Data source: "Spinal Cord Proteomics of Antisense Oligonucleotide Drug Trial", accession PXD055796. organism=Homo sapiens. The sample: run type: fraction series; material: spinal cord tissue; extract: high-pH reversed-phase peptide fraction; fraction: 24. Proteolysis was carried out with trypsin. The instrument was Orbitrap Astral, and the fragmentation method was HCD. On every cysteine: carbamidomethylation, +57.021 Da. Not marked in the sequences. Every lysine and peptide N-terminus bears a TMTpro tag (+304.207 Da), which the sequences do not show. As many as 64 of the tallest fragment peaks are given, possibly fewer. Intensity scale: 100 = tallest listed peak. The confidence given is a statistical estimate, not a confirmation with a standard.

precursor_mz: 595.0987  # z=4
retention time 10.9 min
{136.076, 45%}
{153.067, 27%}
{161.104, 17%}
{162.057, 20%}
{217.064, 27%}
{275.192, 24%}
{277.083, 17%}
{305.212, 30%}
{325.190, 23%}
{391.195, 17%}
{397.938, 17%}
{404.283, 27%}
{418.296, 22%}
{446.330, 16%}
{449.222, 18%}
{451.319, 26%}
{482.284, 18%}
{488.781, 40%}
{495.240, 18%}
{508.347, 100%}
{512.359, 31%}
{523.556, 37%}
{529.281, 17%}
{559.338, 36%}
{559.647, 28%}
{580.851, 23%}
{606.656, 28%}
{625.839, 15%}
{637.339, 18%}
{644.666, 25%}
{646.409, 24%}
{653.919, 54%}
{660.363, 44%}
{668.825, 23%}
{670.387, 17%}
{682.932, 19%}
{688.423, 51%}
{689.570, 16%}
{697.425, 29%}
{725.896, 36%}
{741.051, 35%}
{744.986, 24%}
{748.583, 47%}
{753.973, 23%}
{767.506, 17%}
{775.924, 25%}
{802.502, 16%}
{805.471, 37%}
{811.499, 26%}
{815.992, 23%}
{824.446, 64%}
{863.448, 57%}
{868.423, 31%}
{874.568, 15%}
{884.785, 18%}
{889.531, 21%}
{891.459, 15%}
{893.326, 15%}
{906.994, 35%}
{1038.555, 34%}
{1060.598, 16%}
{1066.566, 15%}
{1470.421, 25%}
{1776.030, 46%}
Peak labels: {"451.319": "y1", "508.347": "y2", "418.296": "b1", "646.409": "b3", "653.919": "b6 2+", "697.425": "b7 2+", "753.973": "b8 2+", "688.423": "b7-H2O 2+", "305.212": "intact tag"}
Peptide call: LIDKLDSLM(+15.99)SEGK, probability 0.99
Modified residues: oxidation on M9
Elemental formula: C86[13C]21H184N18[15N]6O32S
Theoretical neutral mass: 2376.3756 Da
Precursor mass error: -4.2 ppm
Organism: Homo sapiens